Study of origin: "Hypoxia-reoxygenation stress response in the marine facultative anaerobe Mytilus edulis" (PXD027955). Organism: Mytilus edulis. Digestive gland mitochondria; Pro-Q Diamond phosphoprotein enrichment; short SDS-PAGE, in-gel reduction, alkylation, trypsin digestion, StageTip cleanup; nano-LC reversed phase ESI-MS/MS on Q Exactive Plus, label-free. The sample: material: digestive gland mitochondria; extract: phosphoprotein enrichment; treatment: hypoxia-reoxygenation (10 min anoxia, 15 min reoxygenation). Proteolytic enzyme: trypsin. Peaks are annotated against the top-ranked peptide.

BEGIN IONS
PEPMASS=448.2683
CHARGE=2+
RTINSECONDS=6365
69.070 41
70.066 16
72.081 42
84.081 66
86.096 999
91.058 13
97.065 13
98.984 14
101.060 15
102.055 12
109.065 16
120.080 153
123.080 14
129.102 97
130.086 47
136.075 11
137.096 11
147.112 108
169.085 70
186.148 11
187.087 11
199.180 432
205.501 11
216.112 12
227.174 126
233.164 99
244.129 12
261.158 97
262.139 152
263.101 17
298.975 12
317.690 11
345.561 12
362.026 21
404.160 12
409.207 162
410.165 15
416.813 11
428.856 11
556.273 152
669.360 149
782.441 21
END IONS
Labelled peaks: 147.112: y(1) +K, 262.139: y(2) +D, 409.207: y(3) +F, 556.273: y(4) +F, 669.360: y(5) +I, 782.441: y(6) +I, 227.174: b(2) +LI, 129.102: y(1)-H2O, 130.086: y(1)-NH3, 244.129: y(2)-H2O, 199.180: a(2), 233.164: internal-IF-CO, 261.158: internal-IF, 263.101: internal-FD, 84.081: immonium K-NH3, 86.096: immonium L/I, 120.080: immonium F
Match: LIIFFDK, 0.99
PTMs: none
Formula: C46H70N8O10
Precursor mass error: +0.6 ppm
Bonds covered: 6 of 6
Order not fixed by the main ion series: none